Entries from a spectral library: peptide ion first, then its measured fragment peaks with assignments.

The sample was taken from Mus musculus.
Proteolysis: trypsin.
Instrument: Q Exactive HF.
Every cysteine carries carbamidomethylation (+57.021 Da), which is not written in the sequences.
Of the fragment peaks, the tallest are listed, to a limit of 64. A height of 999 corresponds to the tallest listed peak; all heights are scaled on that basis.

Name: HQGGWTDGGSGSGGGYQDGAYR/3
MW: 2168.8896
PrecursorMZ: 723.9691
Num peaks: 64
101.072 95 immonium Q
110.071 285 immonium H
127.051 65 int(GS-H2O)
129.103 144
130.065 153
136.076 999 immonium Y
145.061 120 int(GS)
155.093 81
175.119 266 y1
184.072 114
193.097 129 int(GY-CO)
217.083 60 int(TD)
221.093 98 int(GY)
249.099 83 b2-NH3
266.125 270 b2
307.141 59
338.182 308 y2
346.162 63 y6-H2O^2
380.170 97 b4
409.221 72 y3
460.193 33
466.241 593 y4
483.197 37 b10-H2O^2
522.242 69
538.250 77 a5
546.218 53
558.437 174
566.245 195 b5
578.250 62
579.040 56
581.266 481 y5
585.255 34 y12-H2O^2
588.096 85
590.158 34
623.987 34
649.278 102 b6-H2O
651.059 105
667.288 106 b6
668.301 60
683.311 84
692.306 126 y6-NH3
693.300 35
709.326 539 y6
714.384 226
727.294 59
782.322 215 b7
839.344 35 b8
848.431 88
872.388 234 y7
877.360 37
878.364 100
896.363 183 b9
929.410 257 y8
963.380 62
964.395 58
965.383 76 b10-H2O
983.395 95 b10
986.429 323 y9
1040.417 97 b11
1043.453 449 y10
1130.490 133 y11
1187.503 144 y12
1280.498 60 b15-H2O
1298.511 85 b15
Conf.: secure

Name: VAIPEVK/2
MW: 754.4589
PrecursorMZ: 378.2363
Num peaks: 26
100.112 38
110.071 236
120.081 178
129.102 298 y1-H2O
130.086 143 y1-NH3
136.075 287
143.118 526 a2
147.112 213 y1
157.133 35
160.042 32
166.061 35
171.112 448 b2
175.118 197
196.145 62
227.102 271 int(PE)
239.175 40
246.180 404 y2
287.474 33
293.184 39 y5^2
326.171 237 int(PEV)
359.204 35
362.666 66
368.668 42
472.276 999 y4
585.361 334 y5
656.398 305 y6
Conf.: secure